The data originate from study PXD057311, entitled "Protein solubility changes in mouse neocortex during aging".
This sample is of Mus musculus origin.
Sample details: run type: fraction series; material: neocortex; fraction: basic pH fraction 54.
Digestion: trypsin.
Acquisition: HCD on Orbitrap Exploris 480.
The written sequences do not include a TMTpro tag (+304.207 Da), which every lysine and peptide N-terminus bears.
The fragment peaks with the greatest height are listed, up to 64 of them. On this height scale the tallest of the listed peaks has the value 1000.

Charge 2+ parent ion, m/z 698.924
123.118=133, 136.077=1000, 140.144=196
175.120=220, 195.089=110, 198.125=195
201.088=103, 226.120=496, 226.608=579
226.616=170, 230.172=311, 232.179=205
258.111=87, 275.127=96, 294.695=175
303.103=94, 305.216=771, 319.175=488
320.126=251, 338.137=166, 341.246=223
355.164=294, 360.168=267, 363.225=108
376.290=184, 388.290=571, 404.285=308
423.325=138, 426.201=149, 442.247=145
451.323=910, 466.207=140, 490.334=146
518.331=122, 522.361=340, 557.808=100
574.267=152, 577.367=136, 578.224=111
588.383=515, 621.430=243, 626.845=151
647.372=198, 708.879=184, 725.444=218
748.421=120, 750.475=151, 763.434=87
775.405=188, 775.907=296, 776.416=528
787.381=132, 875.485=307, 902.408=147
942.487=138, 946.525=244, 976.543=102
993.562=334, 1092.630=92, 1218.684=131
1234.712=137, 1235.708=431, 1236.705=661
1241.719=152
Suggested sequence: VNEEVAK [confident]
Elemental formula: C49[13C]14H107N11[15N]4O19 | Share of listed intensity explained: 31% | Source protein: E3 ubiquitin-protein ligase TRIM37 (Trim37, Q6PCX9) | Protein's organism: Mus musculus | Measured neutral mass: 1395.833 Da
Peak annotations:
123.118=133 "unknown", 136.077=1000 "unknown", 140.144=196 "unknown"
175.120=220 "unknown", 195.089=110 "unknown", 198.125=195 "unknown"
201.088=103 "unknown", 226.120=496 "unknown", 226.608=579 "unknown"
226.616=170 "unknown", 230.172=311 "unknown", 232.179=205 "unknown"
258.111=87 "unknown", 275.127=96 "unknown", 294.695=175 "unknown"
303.103=94 "unknown", 305.216=771 "cleaved tag", 319.175=488 "unknown"
320.126=251 "unknown", 338.137=166 "unknown", 341.246=223 "unknown"
355.164=294 "unknown", 360.168=267 "unknown", 363.225=108 "unknown"
376.290=184 "a1", 388.290=571 "unknown", 404.285=308 "b1"
423.325=138 "unknown", 426.201=149 "unknown", 442.247=145 "unknown"
451.323=910 "y1", 466.207=140 "unknown", 490.334=146 "a2"
518.331=122 "b2", 522.361=340 "y2", 557.808=100 "unknown"
574.267=152 "unknown", 577.367=136 "unknown", 578.224=111 "unknown"
588.383=515 "unknown", 621.430=243 "y3", 626.845=151 "unknown"
647.372=198 "b3", 708.879=184 "unknown", 725.444=218 "unknown"
748.421=120 "a4", 750.475=151 "y4", 763.434=87 "unknown"
775.405=188 "unknown", 775.907=296 "unknown", 776.416=528 "b4"
787.381=132 "unknown", 875.485=307 "b5", 902.408=147 "unknown"
942.487=138 "unknown", 946.525=244 "b6", 976.543=102 "y6-NH3"
993.562=334 "y6", 1092.630=92 "unknown", 1218.684=131 "unknown"
1234.712=137 "unknown", 1235.708=431 "unknown", 1236.705=661 "unknown"
1241.719=152 "unknown"